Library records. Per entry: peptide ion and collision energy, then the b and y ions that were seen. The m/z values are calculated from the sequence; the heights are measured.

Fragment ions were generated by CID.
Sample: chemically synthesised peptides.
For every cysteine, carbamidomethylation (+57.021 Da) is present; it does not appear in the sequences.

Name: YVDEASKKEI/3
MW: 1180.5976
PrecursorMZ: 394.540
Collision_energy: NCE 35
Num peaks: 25
132.102 10 y1+
195.123 1 y3++
259.171 4 y4++
261.145 4 y2+
263.139 127 b2+
302.687 7 y5++
338.205 142 y6++
378.166 21 b3+
389.239 8 y3+
397.190 1 b7++
402.727 52 y7++
460.240 999 y8++
461.237 538 b8++
507.209 11 b4+
509.774 568 y9++
517.334 10 y4+
525.759 18 b9++
578.246 2 b5+
604.366 8 y5+
665.278 1 b6+
675.404 10 y6+
793.373 1 b7+
804.446 1 y7+
919.473 1 y8+
921.468 1 b8+

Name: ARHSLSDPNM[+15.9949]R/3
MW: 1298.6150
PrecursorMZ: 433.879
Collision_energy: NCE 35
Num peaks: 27
161.581 2 y2++
175.119 27 y1+
183.106 9 b3++
226.622 41 b4++
228.146 23 b2+
267.129 215 y4++
283.164 183 b5++
322.154 15 y2+
324.642 54 y5++
326.680 189 b6++
365.204 49 b3+
368.158 66 y6++
384.193 999 b7++
424.700 413 y7++
452.236 106 b4+
468.216 30 y8++
489.741 22 b9++
533.250 607 y4+
536.746 39 y9++
563.259 32 b10++
565.320 193 b5+
614.796 17 y10++
648.277 97 y5+
652.353 38 b6+
735.309 174 y6+
767.379 91 b7+
848.393 4 y7+

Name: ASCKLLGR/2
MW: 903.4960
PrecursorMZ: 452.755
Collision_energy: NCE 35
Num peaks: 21
159.076 32 b2+
175.119 73 y1+
224.105 2 b4++
229.658 3 y4++
232.140 312 y2+
280.647 1 b5++
293.705 39 y5++
319.107 86 b3+
337.189 4 b6++
345.224 639 y3+
365.699 112 b7++
373.721 999 y6++
417.237 648 y7++
447.202 1 b4+
458.309 924 y4+
560.286 196 b5+
586.404 624 y5+
673.370 142 b6+
730.392 43 b7+
746.434 215 y6+
833.466 11 y7+

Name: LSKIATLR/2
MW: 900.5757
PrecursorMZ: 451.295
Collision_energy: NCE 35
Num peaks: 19
175.119 68 y1+
201.123 32 b2+
257.173 6 b5++
287.190 5 y5++
288.203 31 y2+
307.697 3 b6++
329.218 90 b3+
351.237 355 y6++
364.239 11 b7++
389.251 83 y3+
394.753 303 y7++
442.302 999 b4+
460.288 483 y4+
513.340 42 b5+
573.372 554 y5+
614.387 16 b6+
701.467 99 y6+
727.471 42 b7+
788.499 26 y7+

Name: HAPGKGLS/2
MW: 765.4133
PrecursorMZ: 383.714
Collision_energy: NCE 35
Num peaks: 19
110.071 29 imm. H
182.092 16 b4++
209.103 723 b2+
219.134 18 y2+
246.140 20 b5++
274.651 1 b6++
276.155 8 y3+
279.666 3 y6++
306.156 140 b3+
315.184 8 y7++
331.193 232 b7++
363.178 20 b4+
404.250 15 y4+
461.272 227 y5+
491.272 54 b5+
548.294 20 b6+
558.325 999 y6+
629.362 103 y7+
661.378 31 b7+

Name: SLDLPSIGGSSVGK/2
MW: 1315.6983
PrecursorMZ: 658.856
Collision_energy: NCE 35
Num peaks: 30
201.123 37 b2+
204.134 11 y2+
296.158 1 y7++
303.203 5 y3+
316.150 298 b3+
390.235 13 y4+
396.217 1 y9++
429.234 175 b4+
444.743 62 y10++
477.267 10 y5+
501.285 54 y11++
526.287 19 b5+
534.288 48 y6+
558.798 24 y12++
591.310 187 y7+
613.319 14 b6+
615.340 5 y13++
704.394 20 y8+
726.403 59 b7+
783.425 20 b8+
791.426 37 y9+
840.446 6 b9+
888.479 999 y10+
927.478 12 b10+
1001.563 62 y11+
1014.510 5 b11+
1113.579 37 b12+
1116.589 114 y12+
1170.600 12 b13+
1229.674 1 y13+

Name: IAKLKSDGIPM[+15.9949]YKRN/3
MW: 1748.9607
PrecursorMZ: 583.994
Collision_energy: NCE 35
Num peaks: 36
185.128 20 b2+
209.132 4 y3++
277.705 3 b5++
289.162 16 y2+
290.664 13 y4++
313.223 40 b3+
321.221 2 b6++
364.181 12 y5++
378.734 35 b7++
407.245 24 b8++
412.708 999 y6++
417.257 31 y3+
426.307 126 b4+
463.787 97 b9++
469.250 46 y7++
497.761 271 y8++
512.313 51 b10++
554.402 123 b5+
555.274 80 y9++
580.320 2 y4+
598.790 122 y10++
641.434 13 b6+
662.838 258 y11++
667.363 11 b12++
719.380 238 y12++
727.356 54 y5+
731.410 14 b13++
756.461 170 b7+
783.427 138 y13++
809.461 79 b14++
813.483 76 b8+
818.946 42 y14++
824.408 234 y6+
926.567 387 b9+
937.492 7 y7+
994.514 26 y8+

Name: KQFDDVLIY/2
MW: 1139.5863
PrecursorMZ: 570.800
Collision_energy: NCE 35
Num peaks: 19
182.081 192 y1+
257.161 2 b2+
295.165 147 y2+
317.645 1 b5++
367.179 3 b6++
404.229 9 b3+
408.249 30 y3+
423.721 139 b7++
480.263 999 b8++
507.318 9 y4+
519.256 12 b4+
622.345 2 y5+
634.283 11 b5+
733.352 89 b6+
737.372 5 y6+
846.436 654 b7+
884.440 5 y7+
959.520 782 b8+
1012.499 1 y8+

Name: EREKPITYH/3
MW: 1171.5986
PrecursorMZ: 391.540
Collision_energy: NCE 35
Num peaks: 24
143.579 1 b2++
156.077 607 y1+
208.100 9 b3++
210.598 6 y3++
272.148 12 b4++
286.151 103 b2+
319.140 147 y2+
320.674 167 b5++
377.216 263 b6++
379.713 659 y6++
415.194 130 b3+
420.188 797 y3+
427.740 39 b7++
444.235 44 y7++
509.272 241 b8++
522.285 7 y8++
533.272 411 y4+
543.289 999 b4+
630.325 449 y5+
640.341 10 b5+
753.425 30 b6+
758.420 1 y6+
854.473 3 b7+
887.462 1 y7+

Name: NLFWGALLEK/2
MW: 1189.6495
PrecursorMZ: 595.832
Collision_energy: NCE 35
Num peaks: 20
228.134 172 b2+
276.155 20 y2+
287.184 1 y5++
375.203 433 b3+
389.239 50 y3+
408.734 6 y7++
482.269 109 y8++
502.324 44 y4+
538.811 43 y9++
561.282 149 b4+
573.361 62 y5+
618.303 20 b5+
630.382 334 y6+
689.341 22 b6+
802.425 36 b7+
816.461 757 y7+
915.509 32 b8+
963.530 999 y8+
1044.551 53 b9+
1076.614 3 y9+

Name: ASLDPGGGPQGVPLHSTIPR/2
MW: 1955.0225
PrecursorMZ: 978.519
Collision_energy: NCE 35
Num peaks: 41
385.256 10 y3+
387.187 9 b4+
484.240 5 b5+
486.303 40 y4+
538.814 3 y10++
541.262 3 b6+
573.336 72 y5+
598.283 24 b7+
651.370 48 y12++
655.305 22 b8+
692.354 10 b15++
708.391 29 y14++
710.394 65 y6+
752.357 19 b9+
785.428 999 y16++
786.394 533 b17++
823.478 14 y7+
842.936 51 b18++
842.942 51 y17++
880.416 85 b10+
891.463 1 b19++
899.484 28 y18++
920.531 647 y8+
937.437 81 b11+
1019.600 56 y9+
1036.506 203 b12+
1076.621 103 y10+
1133.559 2 b13+
1204.680 8 y11+
1246.643 35 b14+
1301.732 68 y12+
1358.754 33 y13+
1383.702 30 b15+
1415.775 19 y14+
1470.734 69 b16+
1472.797 18 y15+
1569.850 8 y16+
1571.781 1 b17+
1684.865 35 b18+
1684.877 35 y17+
1781.918 6 b19+